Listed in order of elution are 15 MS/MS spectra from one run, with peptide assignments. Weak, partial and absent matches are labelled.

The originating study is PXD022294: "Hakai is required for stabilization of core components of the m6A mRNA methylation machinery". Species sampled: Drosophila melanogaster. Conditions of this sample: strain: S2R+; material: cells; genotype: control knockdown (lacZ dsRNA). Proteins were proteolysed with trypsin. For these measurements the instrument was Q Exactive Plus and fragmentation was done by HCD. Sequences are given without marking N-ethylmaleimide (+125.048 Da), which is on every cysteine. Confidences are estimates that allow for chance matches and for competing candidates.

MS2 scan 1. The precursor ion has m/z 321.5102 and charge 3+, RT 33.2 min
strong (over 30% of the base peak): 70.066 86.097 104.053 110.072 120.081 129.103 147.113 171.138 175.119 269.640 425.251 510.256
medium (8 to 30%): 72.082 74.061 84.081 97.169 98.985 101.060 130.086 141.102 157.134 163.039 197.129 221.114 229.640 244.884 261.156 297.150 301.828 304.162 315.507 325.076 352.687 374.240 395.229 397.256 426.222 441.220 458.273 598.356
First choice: (+26)-RLEPHER (prob. 0.75)
Observed mass: 961.509 Da
Matched peaks: immonium L/I 86.097, y4++ 269.640, immonium P 70.066, immonium H 110.072, y1+ 175.119, b3+ 425.251, y2+ 304.162, y3+ 441.220, y3++ 221.114, precursor-H2O+++ 315.507, a3+ 397.256

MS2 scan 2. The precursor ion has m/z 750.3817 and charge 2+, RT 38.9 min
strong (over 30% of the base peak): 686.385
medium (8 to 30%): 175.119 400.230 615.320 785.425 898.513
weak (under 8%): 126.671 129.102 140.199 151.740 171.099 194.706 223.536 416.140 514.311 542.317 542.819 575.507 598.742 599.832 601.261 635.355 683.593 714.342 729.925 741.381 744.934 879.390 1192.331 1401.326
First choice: ANDDGKIVASQPQR via the M+1 peak (prob. 0.90)
Mods: none
Molecular formula: C61H103N21O23
Matched intensity: 36%
Observed mass: 1498.749 Da (M+1 peak)
Matched peaks: y7+ 785.425, y8+ 898.513, y1+ 175.119, y5+ 615.320, y3+ 400.230, b7+ 714.342, y11++ 599.832, b6+ 601.261, b4+ 416.140, y10++ 13C 542.819, y10++ 542.317

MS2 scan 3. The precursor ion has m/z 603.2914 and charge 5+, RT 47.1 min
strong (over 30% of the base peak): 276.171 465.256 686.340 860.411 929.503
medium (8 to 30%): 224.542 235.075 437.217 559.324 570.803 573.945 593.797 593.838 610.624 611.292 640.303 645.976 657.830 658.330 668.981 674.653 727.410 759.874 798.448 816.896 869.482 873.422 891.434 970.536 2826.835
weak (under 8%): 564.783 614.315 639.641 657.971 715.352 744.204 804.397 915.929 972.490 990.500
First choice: GATPHPATASVSSQSNFGSSADKNGGSAHRK via the M+1 peak (prob. 0.85)
Mods: none
Molecular formula: C123H195N43O46
Matched intensity: 39%
Observed mass: 3011.421 Da (M+1 peak)
Matched peaks: y14++ 686.340, y17++ 860.411, y15++ 759.874, y20+++ 674.653, b10-H2O+ 873.422, y11++ 570.803, b10+ 891.434, y16++ 816.896, y13++ 13C 658.330, y17+++ 573.945, b10-H2O++ 437.217, y13++ 657.830, y12++ 614.315, b9+ 804.397, b11-H2O+ 972.490, b11+ 990.500, b8-H2O+ 715.352, y18-NH3++ 915.929

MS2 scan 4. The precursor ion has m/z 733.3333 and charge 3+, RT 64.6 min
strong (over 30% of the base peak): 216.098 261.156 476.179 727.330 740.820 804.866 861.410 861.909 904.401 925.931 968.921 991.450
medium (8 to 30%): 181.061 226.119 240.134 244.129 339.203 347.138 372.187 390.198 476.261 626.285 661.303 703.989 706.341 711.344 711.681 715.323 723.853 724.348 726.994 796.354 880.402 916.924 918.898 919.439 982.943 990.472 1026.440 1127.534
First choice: SQMEIKNDRENAEFDENK via the M+1 peak (prob. 0.90)
Mods: none
Molecular formula: C89H141N27O36S
Matched intensity: 75%
Observed mass: 2196.978 Da (M+1 peak)
Matched peaks: b2+ 216.098, y16++ 991.450, y13++ 804.866, y15++ 925.931, b15++ 904.401, y14++ 13C 861.909, precursor-NH3+++ 727.330, b16++ 968.921, b4+ 476.179, y2+ 261.156, y14++ 861.410, y12++ 740.820, y16+++ 661.303, y3+ 390.198, b3+ 347.138, y16-NH3++ 982.943, y10++ 626.285, y3-H2O+ 372.187, y13-NH3++ 796.354, precursor-H2O+++ 726.994, y15-H2O++ 916.924, y17+++ 703.989, y2-NH3+ 244.129

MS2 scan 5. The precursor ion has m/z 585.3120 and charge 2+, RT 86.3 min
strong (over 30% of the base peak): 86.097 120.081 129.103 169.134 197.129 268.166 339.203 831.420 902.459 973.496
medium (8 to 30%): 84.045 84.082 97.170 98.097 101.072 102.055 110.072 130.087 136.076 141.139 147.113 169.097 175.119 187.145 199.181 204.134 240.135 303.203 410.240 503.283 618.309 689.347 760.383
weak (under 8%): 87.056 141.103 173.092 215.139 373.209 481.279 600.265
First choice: (+26)-VAAAAAADAEVGK (prob. 0.90)
Mods: an acetaldehyde adduct on the N-terminus
Matched intensity: 73%
Observed mass: 1168.609 Da
Matched peaks: b2+ 197.129, b3+ 268.166, a2+ 169.134, y11+ 973.496, b4+ 339.203, y9+ 831.420, y10+ 902.459, y1-H2O+ 129.103, y8+ 760.383, b5+ 410.240, y7+ 689.347, y3+ 303.203, immonium K-NH3 84.082, a1+ 98.097, y1+ 147.113, y5+ 503.283, y2+ 204.134, immonium E-H2O 84.045, y1-NH3+ 130.087, immonium E 102.055, y6+ 618.309, b6+ 481.279

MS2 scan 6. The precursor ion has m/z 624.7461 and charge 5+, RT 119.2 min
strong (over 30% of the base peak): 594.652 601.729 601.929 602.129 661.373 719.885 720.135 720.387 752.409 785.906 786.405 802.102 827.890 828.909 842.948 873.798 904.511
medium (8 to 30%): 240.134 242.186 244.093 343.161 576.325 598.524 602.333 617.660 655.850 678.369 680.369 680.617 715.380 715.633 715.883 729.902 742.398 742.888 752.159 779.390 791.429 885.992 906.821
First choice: IKGTVSQYNDKLLAQHGIHAERPPFGIK via the M+2 peak (prob. 0.90)
Mods: none
Molecular formula: C141H225N41O39
Matched intensity: 30%
Observed mass: 3118.694 Da (M+2 peak)
Matched peaks: y23+++ 873.798, y27^5 13C 601.929, y27^5 13C2 602.129, y21+++ 802.102, y12++ 661.373, y27^5 601.729, y13++ 729.902, y27^5 13C3 602.333, y24+++ 906.821, b2+ 242.186, y16++ 885.992, y10++ 576.325

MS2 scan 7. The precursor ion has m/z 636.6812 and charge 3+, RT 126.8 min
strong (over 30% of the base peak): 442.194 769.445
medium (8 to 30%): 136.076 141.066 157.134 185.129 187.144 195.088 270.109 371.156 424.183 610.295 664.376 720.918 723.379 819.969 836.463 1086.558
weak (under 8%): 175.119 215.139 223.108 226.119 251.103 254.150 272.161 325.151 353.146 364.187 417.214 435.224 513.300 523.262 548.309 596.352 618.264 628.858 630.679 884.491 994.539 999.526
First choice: (+26)-GGETPLASIRPISVQNSR (prob. 0.35)
Observed mass: 1907.022 Da
Matched peaks: y14++ 769.445, b3+ 270.109, y12++ 664.376, y15++ 819.969, b2+ 141.066, b4+ 371.156, y13++ 720.918, y1+ 175.119, internal LAS-H2O 254.150, y11++ 628.858, y16++ 884.491, internal LAS 272.161, precursor-H2O+++ 630.679, b4-H2O+ 353.146

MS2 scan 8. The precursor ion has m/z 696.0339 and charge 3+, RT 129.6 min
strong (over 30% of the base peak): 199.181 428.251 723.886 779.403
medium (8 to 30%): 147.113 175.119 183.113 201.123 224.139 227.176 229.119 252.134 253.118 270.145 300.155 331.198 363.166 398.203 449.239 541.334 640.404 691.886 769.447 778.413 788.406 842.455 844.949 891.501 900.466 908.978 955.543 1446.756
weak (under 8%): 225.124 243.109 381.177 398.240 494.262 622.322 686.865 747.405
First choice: (ac)-LNQLEPESNKLGVQM(ox)LSK (prob. 0.60)
Observed mass: 2085.080 Da
Matched peaks: y13++ 723.886, y14-H2O++ 779.403, y15++ 844.949, b2-H2O+ 252.134, b2+ 270.145, y14++ 788.406, y13-CH4SO++ 691.886, y7+ 778.413, y16-NH3++ 900.466, y16++ 908.978, b3+ 398.203, internal LS 201.123, y1+ 147.113, y8+ 891.501, y13+ 1446.756, b2-NH3+ 253.118, internal LS-H2O 183.113, y4+ 494.262, y5+ 622.322, internal LGVQ 398.240, b3-NH3+ 381.177, internal NQ 243.109

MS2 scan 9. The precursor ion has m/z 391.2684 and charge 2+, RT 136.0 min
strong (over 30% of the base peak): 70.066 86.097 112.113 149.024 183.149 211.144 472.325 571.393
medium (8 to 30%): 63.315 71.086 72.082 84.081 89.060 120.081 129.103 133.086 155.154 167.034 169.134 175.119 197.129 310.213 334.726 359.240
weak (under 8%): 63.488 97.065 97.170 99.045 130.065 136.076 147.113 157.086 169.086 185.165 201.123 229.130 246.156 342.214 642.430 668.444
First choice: (+26)-LAVILAR (prob. 0.85)
Mods: an acetaldehyde adduct on the N-terminus
Matched intensity: 62%
Observed mass: 780.522 Da
Matched peaks: b2+ 211.144, a2+ 183.149, y5+ 571.393, y4+ 472.325, immonium L/I 86.097, a1+ 112.113, y3+ 359.240, y1+ 175.119, b3+ 310.213, immonium V 72.082, y2-NH3+ 229.130, y6+ 642.430, y3-NH3+ 342.214, y2+ 246.156

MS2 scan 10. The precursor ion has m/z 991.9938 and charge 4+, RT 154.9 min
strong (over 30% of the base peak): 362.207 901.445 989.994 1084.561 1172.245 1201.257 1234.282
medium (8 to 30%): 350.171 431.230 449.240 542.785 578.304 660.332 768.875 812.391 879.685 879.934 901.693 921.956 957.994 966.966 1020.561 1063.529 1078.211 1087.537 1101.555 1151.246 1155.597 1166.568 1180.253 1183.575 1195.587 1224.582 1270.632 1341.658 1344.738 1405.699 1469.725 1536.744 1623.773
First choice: VYVSPDAGDAHKLEVQQFPQGNIQADAPYQFM(ox)VRK via the M+2 peak (prob. 0.85)
Mods: oxidation on M32
Molecular formula: C177H268N48O54S
Matched intensity: 64%
Observed mass: 3963.946 Da (M+2 peak)
Matched peaks: y17++ 989.994, y31+++ 1172.245, y32+++ 1201.257, y8+ 1084.561, b3+ 362.207, y33+++ 1234.282, y9+ 1155.597, b4+ 449.240, y9++ 578.304, y18++ 1063.529, y8++ 542.785, y11+ 1341.658, y17+++ 660.332, y29+++ 1101.555, y12+ 1469.725, y10+ 1270.632, internal YVS 350.171, y17-CH4SO++ 957.994, y8-CH4SO+ 1020.561, b4-H2O+ 431.230

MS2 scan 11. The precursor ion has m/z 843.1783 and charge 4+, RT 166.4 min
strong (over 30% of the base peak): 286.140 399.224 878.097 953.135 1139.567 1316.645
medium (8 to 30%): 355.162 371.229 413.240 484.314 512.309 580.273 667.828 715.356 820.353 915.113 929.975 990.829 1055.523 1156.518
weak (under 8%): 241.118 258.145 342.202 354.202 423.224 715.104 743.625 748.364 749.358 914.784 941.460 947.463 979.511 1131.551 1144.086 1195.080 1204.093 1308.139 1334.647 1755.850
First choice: DAVLLPQPQEPAPEKPVSSTKDEINFDFEK via the M+1 peak (prob. 0.90)
Mods: none
Molecular formula: C151H234N36O51
Matched intensity: 80%
Observed mass: 3368.684 Da (M+1 peak)
Matched peaks: b3+ 286.140, y23+++ 878.097, y23++ 1316.645, b4+ 399.224, y25+++ 953.135, y20++ 1139.567, b5+ 512.309, internal PQE 355.162, y26+++ 990.829, y18++ 1055.523, internal PQPQE 580.273, a5+ 484.314, a4+ 371.229, y9+ 1156.518, y21++ 1204.093, a3+ 258.145, y15+ 1755.850, y21-H2O++ 1195.080, y23-NH3++ 1308.139, y3+ 423.224

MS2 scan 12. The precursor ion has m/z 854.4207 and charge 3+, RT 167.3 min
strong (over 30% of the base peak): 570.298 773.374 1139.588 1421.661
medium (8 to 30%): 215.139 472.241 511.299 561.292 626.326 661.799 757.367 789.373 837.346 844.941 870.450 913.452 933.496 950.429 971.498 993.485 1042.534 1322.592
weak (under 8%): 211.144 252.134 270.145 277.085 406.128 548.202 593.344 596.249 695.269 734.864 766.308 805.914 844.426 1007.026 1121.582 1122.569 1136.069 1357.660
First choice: AAM(ox)EEFAAIKDEVPATIMDNHLK via the M+1 peak (prob. 0.99)
Mods: oxidation on M3
Molecular formula: C111H178N28O37S2
Matched intensity: 80%
Observed mass: 2560.240 Da (M+1 peak)
Matched peaks: y10+ 1139.588, y10++ 570.298, b13+ 1421.661, y6+ 757.367, y8+ 971.498, b12+ 1322.592, b8+ 837.346, y9+ 1042.534, b9+ 950.429, y7+ 870.450, y10-H2O++ 561.292, internal KDEV 472.241, y4+ 511.299, b12++ 661.799, internal TI 215.139, y5+ 626.326, y17++ 933.496, b7+ 766.308, y20++ 1136.069, y10-NH3+ 1122.569, b13-CH4SO+ 1357.660, internal PAT 270.145, b6+ 695.269, y10-H2O+ 1121.582, internal PAT-H2O 252.134, y18++ 1007.026, y14++ 805.914, internal M(ox)EE 406.128, internal M(ox)E 277.085, b5+ 548.202

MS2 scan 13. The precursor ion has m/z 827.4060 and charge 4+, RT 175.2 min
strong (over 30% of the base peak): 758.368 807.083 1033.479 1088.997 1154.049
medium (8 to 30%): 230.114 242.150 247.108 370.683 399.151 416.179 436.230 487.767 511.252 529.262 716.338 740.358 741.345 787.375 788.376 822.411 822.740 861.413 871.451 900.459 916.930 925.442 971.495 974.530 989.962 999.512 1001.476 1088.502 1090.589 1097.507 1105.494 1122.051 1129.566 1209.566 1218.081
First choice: QSAEITQLQLQSEQFDQLLNSKEM(ox)SHEK via the M+1 peak (prob. 0.90)
Mods: oxidation on M24
Molecular formula: C139H225N39O52S
Matched intensity: 63%
Observed mass: 3305.595 Da (M+1 peak)
Matched peaks: y17++ 1033.479, y18-NH3++ 1088.997, y19++ 1154.049, b7+ 758.368, y18++ 1097.507, internal QL 242.150, b7-H2O+ 740.358, b9+ 999.512, y15++ 925.442, y20++ 1218.081, y14++ 861.413, y18-H2O++ 1088.502, y20-NH3++ 1209.566, y16++ 989.962, b5+ 529.262, b4-NH3+ 399.151, b5-H2O+ 511.252, y19-CH4SO++ 1122.051, internal TQ 230.114, y17-CH4SO++ 1001.476, b7-NH3+ 741.345, b8+ 871.451, b4+ 416.179, y9+ 1105.494, y15-NH3++ 916.930

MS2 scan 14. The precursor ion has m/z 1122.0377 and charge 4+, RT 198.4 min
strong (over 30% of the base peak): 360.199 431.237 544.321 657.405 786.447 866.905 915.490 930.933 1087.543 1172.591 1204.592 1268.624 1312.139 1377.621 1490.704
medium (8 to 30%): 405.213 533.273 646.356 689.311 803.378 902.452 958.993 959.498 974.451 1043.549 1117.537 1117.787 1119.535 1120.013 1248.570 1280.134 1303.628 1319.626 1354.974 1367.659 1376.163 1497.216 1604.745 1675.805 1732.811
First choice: LYQQLDDKDEEINQQSQYAEQLKEQVM(ox)EQEELIANAR via the M+2 peak (prob. 0.99)
Mods: oxidation on M27
Molecular formula: C189H300N52O72S
Matched intensity: 95%
Observed mass: 4484.122 Da (M+2 peak)
Matched peaks: y4+ 431.237, y22++ 1312.139, y8+ 915.490, b11+ 1377.621, b12+ 1490.704, y5+ 544.321, y20++ 1204.592, y7+ 786.447, y21++ 1268.624, y10+ 1172.591, b15++ 930.933, y18++ 1087.543, y6+ 657.405, b14++ 866.905, y3+ 360.199, y11+ 1319.626, b3+ 405.213, y23++ 1376.163, b5+ 646.356, y9+ 1043.549, b13+ 1604.745, b10+ 1248.570, b18++ 1120.013, y23-NH3++ 1367.659, b11++ 689.311, b4+ 533.273, y25++ 1497.216, y16++ 13C 959.498, b16++ 974.451, y15++ 902.452, b9+ 1119.535, y22-NH3++ 1303.628, b14+ 1732.811, y14+ 1675.805, y16++ 958.993, y22-CH4SO++ 1280.134

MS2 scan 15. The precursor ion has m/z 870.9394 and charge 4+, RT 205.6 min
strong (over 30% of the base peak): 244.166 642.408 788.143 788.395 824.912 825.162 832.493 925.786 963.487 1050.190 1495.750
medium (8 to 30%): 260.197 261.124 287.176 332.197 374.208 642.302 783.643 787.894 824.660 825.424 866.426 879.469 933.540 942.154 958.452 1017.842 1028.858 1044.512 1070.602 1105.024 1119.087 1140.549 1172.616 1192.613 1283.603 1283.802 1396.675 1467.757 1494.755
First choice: IAFPYLYNNM(ox)PHFVHLSWYHTPNVVYIK via the M+1 peak (prob. 0.70) / IAFPYLYN(deam)NM(ox)PHFVHLSWYHTPNVVYIK (prob. 0.10) / IAFPYLYNN(deam)M(ox)PHFVHLSWYHTPNVVYIK (prob. 0.05)
The 1 Da shift has two readings: isotope or deamidation.
Observed mass: 3479.728 Da (M+1 peak)
Matched peaks (first sequence): y25++++ 13C 788.143, y25+++ 1050.190, y25++++ 13C2 788.395, y7+ 832.493, y26++++ 13C 824.912, y23+++ 963.487, y22+++ 925.786, y26++++ 13C2 825.162, y25++++ 787.894, y8+ 933.540, y9+ 1070.602, internal PYL 374.208, y26++++ 824.660, y2+ 260.197, b3+ 332.197, y18++ 1119.087, y19++ 1192.613, precursor-NH3++++ 866.426, y24+++ 1017.842